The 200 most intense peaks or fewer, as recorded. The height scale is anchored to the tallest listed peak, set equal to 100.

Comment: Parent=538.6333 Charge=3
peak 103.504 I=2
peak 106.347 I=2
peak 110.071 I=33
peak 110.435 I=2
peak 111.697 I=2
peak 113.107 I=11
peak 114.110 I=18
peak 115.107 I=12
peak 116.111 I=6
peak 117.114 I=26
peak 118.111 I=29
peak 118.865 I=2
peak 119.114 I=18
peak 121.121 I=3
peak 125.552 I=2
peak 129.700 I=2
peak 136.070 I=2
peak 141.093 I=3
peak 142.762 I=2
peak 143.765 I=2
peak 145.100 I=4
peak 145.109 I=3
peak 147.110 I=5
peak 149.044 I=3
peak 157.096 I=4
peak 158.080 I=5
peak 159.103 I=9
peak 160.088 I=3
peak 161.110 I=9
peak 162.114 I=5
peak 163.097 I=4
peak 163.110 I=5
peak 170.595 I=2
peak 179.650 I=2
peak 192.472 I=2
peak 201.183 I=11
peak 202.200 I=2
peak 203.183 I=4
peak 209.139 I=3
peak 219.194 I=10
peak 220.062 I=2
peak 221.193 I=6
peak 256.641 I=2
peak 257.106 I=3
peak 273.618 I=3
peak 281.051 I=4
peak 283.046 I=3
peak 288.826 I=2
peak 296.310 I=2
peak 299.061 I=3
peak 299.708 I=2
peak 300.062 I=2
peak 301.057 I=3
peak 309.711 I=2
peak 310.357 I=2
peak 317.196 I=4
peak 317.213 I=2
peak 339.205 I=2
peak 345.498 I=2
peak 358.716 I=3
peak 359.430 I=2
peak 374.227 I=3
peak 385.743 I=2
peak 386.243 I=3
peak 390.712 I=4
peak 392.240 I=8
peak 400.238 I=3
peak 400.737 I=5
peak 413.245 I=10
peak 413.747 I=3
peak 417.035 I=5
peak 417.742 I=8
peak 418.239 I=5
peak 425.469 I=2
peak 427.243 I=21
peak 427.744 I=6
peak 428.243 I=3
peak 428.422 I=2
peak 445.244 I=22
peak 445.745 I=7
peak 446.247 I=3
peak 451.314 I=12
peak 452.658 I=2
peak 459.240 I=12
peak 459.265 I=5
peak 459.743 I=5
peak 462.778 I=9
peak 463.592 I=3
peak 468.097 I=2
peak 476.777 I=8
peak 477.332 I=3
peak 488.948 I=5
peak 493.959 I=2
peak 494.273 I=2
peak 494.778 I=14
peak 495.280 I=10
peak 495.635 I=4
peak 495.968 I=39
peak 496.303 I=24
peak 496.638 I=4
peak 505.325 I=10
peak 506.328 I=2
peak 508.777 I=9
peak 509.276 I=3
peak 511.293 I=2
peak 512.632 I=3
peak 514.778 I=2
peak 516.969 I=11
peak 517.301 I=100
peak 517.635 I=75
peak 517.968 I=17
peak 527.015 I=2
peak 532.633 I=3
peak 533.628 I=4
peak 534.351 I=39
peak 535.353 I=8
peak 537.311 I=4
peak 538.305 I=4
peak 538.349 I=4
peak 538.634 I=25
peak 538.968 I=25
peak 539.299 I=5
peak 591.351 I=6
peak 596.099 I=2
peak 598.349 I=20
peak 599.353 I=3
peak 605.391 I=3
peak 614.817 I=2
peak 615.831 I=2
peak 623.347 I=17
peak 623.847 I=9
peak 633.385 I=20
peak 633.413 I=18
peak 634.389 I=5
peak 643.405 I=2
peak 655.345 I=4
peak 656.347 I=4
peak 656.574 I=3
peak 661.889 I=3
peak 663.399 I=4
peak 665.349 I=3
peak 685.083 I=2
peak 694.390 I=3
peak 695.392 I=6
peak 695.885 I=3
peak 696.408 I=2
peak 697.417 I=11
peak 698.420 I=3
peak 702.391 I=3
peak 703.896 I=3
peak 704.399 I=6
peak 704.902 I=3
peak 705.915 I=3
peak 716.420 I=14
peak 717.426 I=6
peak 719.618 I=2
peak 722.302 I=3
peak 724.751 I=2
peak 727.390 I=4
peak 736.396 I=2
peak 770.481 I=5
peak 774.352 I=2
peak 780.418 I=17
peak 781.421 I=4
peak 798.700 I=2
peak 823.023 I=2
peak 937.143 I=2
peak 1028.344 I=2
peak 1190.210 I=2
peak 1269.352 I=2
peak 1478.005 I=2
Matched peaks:
y1 +K[iTRAQ8plex]: 451.314
y2 +M[Oxidation]: 598.349
y3 +V: 697.417
y4++ +H: 417.742
b1 +[iTRAQ8plex]-S: 392.240
b2 +I: 505.325
b3 +Q: 633.385
b4 +M[Oxidation]: 780.418
b5++ +H: 459.240
b6++ +V: 508.777
y2-CH4SO: 534.351
y3-CH4SO: 633.413
y4-CH4SO: 770.481
y4-CH4SO++: 385.743
b4-CH4SO: 716.420
a2: 477.332
a3: 605.391
precursor-CH4SO+++: 517.301
precursor-H2O+++: 532.633
precursor+++: 538.634
Imm-H: 110.071
reporter ion: 113.107
reporter ion: 114.110
reporter ion: 115.107
reporter ion: 116.111
reporter ion: 117.114
reporter ion: 118.111
reporter ion: 119.114
reporter ion: 121.121
y4++ isotope: 418.239
b5++ isotope: 459.743
b2 isotope: 506.328
b6++ isotope: 509.276
precursor-CH4SO+++ isotope: 517.635
precursor-CH4SO+++ 2nd isotope: 517.968
y2-CH4SO isotope: 535.353
precursor+++ isotope: 538.968
precursor+++ 2nd isotope: 539.299
y2 isotope: 599.353
b3 isotope: 634.389
y3 isotope: 698.420
b4-CH4SO isotope: 717.426
b4 isotope: 781.421
Suggested sequence: [iTRAQ8plex]-SIQM[Oxidation]HVM[Oxidation]K[iTRAQ8plex] [99%]
Modifications: an iTRAQ 8-plex tag on the N-terminus, oxidation on M4, oxidation on M7 and an iTRAQ 8-plex tag on K8; Elemental formula: C55[13C]14H120N18[15N]2O19S2; Monoisotopic mass: 1612.8890 Da; Share of listed intensity explained: 54%; Cleavages seen: 7 of 7

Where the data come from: Source species: Phaeodactylum tricornutum. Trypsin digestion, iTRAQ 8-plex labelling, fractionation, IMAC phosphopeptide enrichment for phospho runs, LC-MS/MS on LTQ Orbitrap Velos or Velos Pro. MS/MS acquired on LTQ Orbitrap Velos.